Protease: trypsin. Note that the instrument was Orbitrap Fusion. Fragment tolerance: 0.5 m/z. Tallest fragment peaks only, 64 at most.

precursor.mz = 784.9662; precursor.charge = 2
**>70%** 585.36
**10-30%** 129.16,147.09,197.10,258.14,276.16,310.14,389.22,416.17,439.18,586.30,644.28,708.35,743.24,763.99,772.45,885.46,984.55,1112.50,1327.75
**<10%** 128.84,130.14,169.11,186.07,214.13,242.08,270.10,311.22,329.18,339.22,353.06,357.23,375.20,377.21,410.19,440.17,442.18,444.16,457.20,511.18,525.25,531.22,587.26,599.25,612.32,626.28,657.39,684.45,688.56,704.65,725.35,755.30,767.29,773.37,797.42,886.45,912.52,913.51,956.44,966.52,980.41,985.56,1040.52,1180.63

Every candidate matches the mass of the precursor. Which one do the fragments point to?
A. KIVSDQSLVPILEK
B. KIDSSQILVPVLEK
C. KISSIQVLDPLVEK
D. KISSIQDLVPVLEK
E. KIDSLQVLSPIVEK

Option: D; peptide: KISSIQDLVPVLEK.

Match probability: 99%
Fragment annotation: 147.09: y1 | 276.16: y2 | 389.22: y3 | 585.36: y5 | 684.45: y6 | 797.42: y7 | 912.52: y8 | 1040.52: y9 | 1327.75: y12 | 242.08: b2 | 329.18: b3 | 416.17: b4 | 657.39: b6 | 772.45: b7 | 885.46: b8 | 984.55: b9 | 1180.63: b11 | 129.16: y1-H2O | 258.14: y2-H2O | 511.18: b5-H2O | 755.30: b7-NH3 | 966.52: b9-H2O | 214.13: a2 | 586.30: y5 13C | 773.37: b7 13C | 913.51: y8 13C | 985.56: b9 13C